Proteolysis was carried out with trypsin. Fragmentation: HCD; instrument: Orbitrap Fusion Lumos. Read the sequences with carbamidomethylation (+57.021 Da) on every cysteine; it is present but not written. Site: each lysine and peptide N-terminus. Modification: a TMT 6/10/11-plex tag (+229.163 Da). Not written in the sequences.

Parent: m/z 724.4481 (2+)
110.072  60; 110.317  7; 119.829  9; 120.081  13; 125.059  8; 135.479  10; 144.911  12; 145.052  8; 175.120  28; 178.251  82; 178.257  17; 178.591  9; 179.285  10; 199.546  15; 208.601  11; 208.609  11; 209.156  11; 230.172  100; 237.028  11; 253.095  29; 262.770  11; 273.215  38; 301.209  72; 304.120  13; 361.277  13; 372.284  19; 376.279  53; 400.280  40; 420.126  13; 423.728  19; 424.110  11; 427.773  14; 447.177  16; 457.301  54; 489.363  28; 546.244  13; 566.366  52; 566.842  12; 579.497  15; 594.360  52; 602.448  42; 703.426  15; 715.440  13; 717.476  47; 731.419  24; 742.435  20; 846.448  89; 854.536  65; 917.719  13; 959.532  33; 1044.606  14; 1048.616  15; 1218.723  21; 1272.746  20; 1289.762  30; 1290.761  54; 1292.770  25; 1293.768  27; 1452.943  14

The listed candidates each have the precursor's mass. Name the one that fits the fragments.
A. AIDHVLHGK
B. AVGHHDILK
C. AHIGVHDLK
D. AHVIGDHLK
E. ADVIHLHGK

B. Matches (b and y ions) = 2 for A, 15 for B, 4 for C, 4 for D and 2 for E.

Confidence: very strong
Matched peaks:
110.07	immonium H
230.17	intact tag
253.10	int. HD
273.22	a1
301.21	b1
372.28	a2
376.28	y1
400.28	b2
423.73	b6^2
427.77	y5^2
447.18	int. GHHD
457.30	b3
489.36	y2
566.37	a4
594.36	b4
602.45	y3
703.43	a5
715.44	precursor-H2O^2
717.48	y4
731.42	b5
846.45	b6
854.54	y5
959.53	b7
1048.62	y7